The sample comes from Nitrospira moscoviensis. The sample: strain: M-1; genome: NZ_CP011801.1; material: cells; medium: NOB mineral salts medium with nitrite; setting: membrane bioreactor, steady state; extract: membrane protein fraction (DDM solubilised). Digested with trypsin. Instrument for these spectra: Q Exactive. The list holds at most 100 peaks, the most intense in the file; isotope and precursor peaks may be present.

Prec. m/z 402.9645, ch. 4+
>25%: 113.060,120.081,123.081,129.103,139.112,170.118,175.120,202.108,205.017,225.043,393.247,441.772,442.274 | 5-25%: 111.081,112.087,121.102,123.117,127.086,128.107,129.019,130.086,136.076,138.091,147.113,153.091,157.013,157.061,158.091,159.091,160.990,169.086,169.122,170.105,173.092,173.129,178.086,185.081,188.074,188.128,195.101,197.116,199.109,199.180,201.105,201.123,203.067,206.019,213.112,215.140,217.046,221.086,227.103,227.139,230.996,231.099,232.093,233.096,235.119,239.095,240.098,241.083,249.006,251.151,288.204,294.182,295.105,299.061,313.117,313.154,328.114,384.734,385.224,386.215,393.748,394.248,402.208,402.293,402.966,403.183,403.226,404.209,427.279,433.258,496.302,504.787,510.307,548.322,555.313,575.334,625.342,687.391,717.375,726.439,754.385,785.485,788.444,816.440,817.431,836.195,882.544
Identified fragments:
- y1, 175.120
- y6, 785.485
- y6 2+, 393.247
- y7, 882.544
- y7 2+, 441.772
- y8 2+, 510.307
- y1-NH3, 158.091
- y3-NH3, 427.279
- y6-NH3 2+, 384.734
- y7-NH3 2+, 433.258
- prec 4+, 402.966
- imm R-NH3, 112.087
- y6 2+ M+1, 393.748
- y6 2+ M+2, 394.248
- y7 2+ M+1, 442.274
Shortlist:
1. MEESIHPPMIIRR, highly likely
Modified residues: none
Intensity explained: 18%
Bond coverage: 4 of 12
Measured neutral mass: 1607.829 Da